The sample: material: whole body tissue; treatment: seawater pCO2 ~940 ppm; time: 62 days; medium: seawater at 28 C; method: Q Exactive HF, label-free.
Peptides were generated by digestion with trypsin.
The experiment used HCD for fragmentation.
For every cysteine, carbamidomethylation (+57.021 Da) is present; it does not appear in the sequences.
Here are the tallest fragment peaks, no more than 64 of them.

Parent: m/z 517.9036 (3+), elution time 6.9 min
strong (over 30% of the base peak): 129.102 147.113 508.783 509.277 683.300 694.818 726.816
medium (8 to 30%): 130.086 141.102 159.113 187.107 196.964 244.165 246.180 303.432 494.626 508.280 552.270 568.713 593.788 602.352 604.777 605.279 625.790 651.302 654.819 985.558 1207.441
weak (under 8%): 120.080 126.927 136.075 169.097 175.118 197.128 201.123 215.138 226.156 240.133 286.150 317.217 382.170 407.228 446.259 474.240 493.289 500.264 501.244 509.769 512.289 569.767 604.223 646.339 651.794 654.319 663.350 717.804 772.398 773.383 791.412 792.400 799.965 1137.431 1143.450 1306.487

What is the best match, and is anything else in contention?
VSDM[Oxidation]GREDAEEAVK, 99%

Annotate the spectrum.
147.113 = y1 +K, 246.180 = y2 +V, 317.217 = y3 +A, 159.113 = y3++, 446.259 = y4 +E, 646.339 = y6 +AE, 552.270 = y10++, 625.790 = y11++ +M[Oxidation], 683.300 = y12++ +D, 726.816 = y13++ +S, 187.107 = b2 +VS, 129.102 = y1-H2O, 130.086 = y1-NH3, 593.788 = y11-CH4SO++, 651.302 = y12-CH4SO++, 694.818 = y13-CH4SO++, 717.804 = y13-H2O++, 169.097 = b2-H2O

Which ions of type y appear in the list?
y1, y2, y3, y4, y6, y10, y11, y12 and y13.

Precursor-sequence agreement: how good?
The mass error is +0.5 ppm, as the calculated m/z is 517.9034.

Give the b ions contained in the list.
b2.